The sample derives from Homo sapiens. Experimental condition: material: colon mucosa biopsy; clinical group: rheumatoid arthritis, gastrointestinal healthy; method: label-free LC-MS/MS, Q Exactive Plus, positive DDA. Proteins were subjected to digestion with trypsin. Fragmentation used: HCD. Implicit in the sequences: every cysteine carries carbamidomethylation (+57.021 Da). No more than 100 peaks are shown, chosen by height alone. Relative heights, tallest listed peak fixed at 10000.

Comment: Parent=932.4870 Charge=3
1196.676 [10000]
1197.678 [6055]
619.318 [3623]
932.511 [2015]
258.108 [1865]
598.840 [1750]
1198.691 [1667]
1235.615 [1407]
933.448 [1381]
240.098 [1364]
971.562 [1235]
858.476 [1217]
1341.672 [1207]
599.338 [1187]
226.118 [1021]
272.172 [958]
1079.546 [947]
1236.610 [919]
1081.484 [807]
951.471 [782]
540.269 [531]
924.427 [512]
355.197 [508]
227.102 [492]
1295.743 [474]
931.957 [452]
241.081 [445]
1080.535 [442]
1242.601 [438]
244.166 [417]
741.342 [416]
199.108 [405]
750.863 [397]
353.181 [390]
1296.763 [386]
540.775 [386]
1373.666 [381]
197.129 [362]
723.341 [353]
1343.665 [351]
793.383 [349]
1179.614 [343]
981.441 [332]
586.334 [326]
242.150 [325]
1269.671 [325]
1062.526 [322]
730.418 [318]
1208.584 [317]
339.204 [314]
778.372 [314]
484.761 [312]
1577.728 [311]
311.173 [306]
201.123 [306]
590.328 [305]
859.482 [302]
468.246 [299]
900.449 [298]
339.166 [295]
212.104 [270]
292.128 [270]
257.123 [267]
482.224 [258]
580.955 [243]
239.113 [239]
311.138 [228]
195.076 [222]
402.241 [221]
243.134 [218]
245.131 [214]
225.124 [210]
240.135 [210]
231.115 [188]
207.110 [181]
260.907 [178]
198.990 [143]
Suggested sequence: EQPEKEPELQQYVPQLQNNTILR with an M+1 precursor - very likely
Molecular formula: C122H196N34O41 | Theoretical neutral mass: 2793.4297 Da | Cleavages seen: 8 of 22 | Protein: Eukaryotic translation initiation factor 3 subunit A (EIF3A, Q14152) | Stretches of unproven order: E1-Q2, P3-E6, P7-Q10, Q11-Y12, P14-Q15, N18-R23
Ions assigned: 197.129 int. VP; 199.108 int. PE-CO; 225.124 int. EL-H2O; 226.118 int. QP; 227.102 int. PE; 240.098 b2-H2O+; 241.081 b2-NH3+; 242.150 int. LQ; 243.134 int. EL; 257.123 int. QQ; 258.108 b2+; 292.128 int. QY; 339.204 int. PQL; 355.197 int. PEK; 468.246 int. PELQ; 590.328 y10-NH3++; 598.840 y10++; 599.338 y10++ isotope; 730.418 y6+; 741.342 b6+; 858.476 y7+; 859.482 y7+ isotope; 971.562 y8+; 1196.676 y10+; 1197.678 y10+ isotope; 1198.691 y10+ 2nd isotope; 1208.584 b10+; 1295.743 y11+